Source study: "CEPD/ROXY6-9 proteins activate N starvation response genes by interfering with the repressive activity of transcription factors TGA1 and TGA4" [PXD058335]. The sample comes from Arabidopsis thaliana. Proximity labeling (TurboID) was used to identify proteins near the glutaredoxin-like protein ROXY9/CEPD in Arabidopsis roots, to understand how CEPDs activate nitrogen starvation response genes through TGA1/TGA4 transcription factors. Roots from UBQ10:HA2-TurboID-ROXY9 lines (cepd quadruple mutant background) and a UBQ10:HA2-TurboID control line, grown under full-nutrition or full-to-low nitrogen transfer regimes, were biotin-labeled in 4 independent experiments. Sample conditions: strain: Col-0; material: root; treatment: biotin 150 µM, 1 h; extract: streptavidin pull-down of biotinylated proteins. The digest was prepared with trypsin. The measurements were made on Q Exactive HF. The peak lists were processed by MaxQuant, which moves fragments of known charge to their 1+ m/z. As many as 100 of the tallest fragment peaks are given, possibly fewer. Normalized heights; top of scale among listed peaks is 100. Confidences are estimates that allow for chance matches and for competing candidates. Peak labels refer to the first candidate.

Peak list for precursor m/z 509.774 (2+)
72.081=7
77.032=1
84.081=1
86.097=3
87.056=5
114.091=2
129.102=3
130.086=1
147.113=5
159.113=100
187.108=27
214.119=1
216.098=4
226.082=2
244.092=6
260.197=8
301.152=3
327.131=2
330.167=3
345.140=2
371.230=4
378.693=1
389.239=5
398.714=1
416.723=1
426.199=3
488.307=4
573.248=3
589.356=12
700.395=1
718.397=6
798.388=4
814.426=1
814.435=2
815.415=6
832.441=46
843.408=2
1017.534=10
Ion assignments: 147.11 [y1] | 260.20 [y2] | 389.24 [y3] | 488.31 [y4] | 589.36 [y5] | 718.40 [y6] | 832.44 [y7] | 416.72 [y7++] | 187.11 [b2] | 301.15 [b3] | 129.10 [y1-H2O] | 130.09 [y1-NH3] | 371.23 [y3-H2O] | 814.44 [y7-H2O] | 815.42 [y7-NH3] | 159.11 [a2] | 214.12 [int VN] | 216.10 [int NE-CO] | 226.08 [int NE-H2O] | 244.09 [int NE] | 327.13 [int NET-H2O] | 330.17 [int ETV] | 345.14 [int NET] | 72.08 [immonium V] | 84.08 [immonium K-NH3] | 86.10 [immonium L/I] | 87.06 [immonium N]
Potential peptides:
  SVNETVELK | very strong
Mods: none
Molecular formula: C43H75N11O17
Intensity explained: 90%
Bond coverage: 7 of 8
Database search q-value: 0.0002